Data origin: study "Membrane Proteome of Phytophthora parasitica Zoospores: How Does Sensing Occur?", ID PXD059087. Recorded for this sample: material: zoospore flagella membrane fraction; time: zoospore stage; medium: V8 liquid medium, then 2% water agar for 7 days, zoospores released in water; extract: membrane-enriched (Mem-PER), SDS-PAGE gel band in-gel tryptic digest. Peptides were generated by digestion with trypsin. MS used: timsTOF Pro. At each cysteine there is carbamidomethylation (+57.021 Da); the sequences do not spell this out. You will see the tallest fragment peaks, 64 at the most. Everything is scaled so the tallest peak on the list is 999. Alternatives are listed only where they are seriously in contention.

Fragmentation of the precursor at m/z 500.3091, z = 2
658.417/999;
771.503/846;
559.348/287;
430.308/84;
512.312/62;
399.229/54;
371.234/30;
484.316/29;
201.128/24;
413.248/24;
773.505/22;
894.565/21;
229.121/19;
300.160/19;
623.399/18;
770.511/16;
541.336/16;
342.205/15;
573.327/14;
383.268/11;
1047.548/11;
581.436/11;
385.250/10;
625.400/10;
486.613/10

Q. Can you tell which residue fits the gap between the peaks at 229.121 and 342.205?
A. The step is 113.084; leucine or isoleucine (L/I) has residue mass 113.084 and matches it.

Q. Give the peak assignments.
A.
430.308	y4
559.348	y5
658.417	y6
771.503	y7
229.121	b2
342.205	b3
201.128	a2
300.160	int. Q[Deamidated]GL
399.229	int. IVQ[Deamidated]G

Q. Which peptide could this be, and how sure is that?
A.
#1 DLIVQ[Deamidated]GLIK (high, 99%)

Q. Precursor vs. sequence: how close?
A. theoretical_mz=500.3079; error=+2.4 ppm.